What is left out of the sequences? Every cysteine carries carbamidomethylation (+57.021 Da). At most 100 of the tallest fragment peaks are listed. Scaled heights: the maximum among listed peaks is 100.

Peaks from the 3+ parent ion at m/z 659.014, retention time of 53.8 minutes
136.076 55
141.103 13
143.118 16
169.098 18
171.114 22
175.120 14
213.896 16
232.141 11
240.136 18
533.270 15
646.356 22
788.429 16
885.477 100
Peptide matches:
1. VAANGAVTYTAAPAALTAEGR (prob. 0.90)
Modifications: none
Calculated monoisotopic mass: 1974.0171 Da
Bond coverage: 7 of 20
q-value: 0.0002
Precursor neutral mass: 1974.020 Da
Residues the ladder does not order: V1-A2, A3-A12, T17-E19
What each peak is:
ion	m/z
y9	885.477
imm Y	136.076
b2	171.114
y6	646.356
int. AAP	240.136
int. AP	169.098
a2	143.118
y8	788.429
y5	533.270
y1	175.120
int. AP-28	141.103
y2	232.141

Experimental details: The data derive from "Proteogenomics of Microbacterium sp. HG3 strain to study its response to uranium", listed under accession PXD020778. This sample is of Microbacterium sp. origin. Experimental condition: strain: HG3. Proteins were cut into peptides with trypsin. Instrument = Q Exactive HF.